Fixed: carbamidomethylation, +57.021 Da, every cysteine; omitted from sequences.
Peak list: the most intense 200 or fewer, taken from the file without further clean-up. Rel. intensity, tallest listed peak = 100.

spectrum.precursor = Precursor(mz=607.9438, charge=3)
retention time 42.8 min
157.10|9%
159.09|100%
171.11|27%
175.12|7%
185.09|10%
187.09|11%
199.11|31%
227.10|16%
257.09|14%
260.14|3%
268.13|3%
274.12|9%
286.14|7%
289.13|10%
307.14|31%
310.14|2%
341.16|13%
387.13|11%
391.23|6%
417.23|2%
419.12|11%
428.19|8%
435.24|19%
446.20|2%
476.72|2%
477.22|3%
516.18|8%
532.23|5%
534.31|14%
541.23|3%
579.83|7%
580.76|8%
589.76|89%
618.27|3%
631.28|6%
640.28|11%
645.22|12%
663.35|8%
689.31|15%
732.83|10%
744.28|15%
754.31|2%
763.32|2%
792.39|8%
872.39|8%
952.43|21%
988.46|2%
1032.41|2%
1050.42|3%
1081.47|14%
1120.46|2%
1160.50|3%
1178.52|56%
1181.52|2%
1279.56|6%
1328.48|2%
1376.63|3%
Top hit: ATWSPTPECEEVKCK, probability 99%
Modifications: only the fixed ones | Molecular formula: C77H120N20O27S2 | Precursor mass error: +1.2 ppm | Explained intensity: 85% | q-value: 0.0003 | Species: Salmo salar | Observed mass: 1820.810 Da
Labelled peaks: 159.09 [immonium W], 589.76 [y9²⁺], 1178.52 [y9], 199.11 [PT internal], 307.14 [y2], 171.11 [PT-CO internal], 952.43 [y7], 435.24 [y3], 227.10 [PE internal], 744.28 [PECEEV internal], 534.31 [y4], 1081.47 [y8], 341.16 [b3-H2O], 645.22 [PECEE internal], 640.28 [y10²⁺], 419.12 [ECE internal], 387.13 [PEC internal], 185.09 [SP internal], 289.13 [y2-H2O], 274.12 [WS internal], 157.10 [SP-CO internal], 792.39 [y6], 516.18 [PECE internal], 663.35 [y5], 580.76 [y9-H2O²⁺], 428.19 [b4-H2O], 286.14 [SPT internal], 631.28 [y10-H2O²⁺], 1279.56 [y10], 532.23 [y8-H2O²⁺], 1376.63 [y11], 268.13 [SPT-H2O internal], 1160.50 [y9-H2O], 541.23 [y8²⁺], 476.72 [y7²⁺], 417.23 [y3-H2O], 446.20 [b4]

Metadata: Species sampled: Salmo salar. The sample: material: blood plasma. Cleaved with trypsin. These spectra were measured on Q Exactive.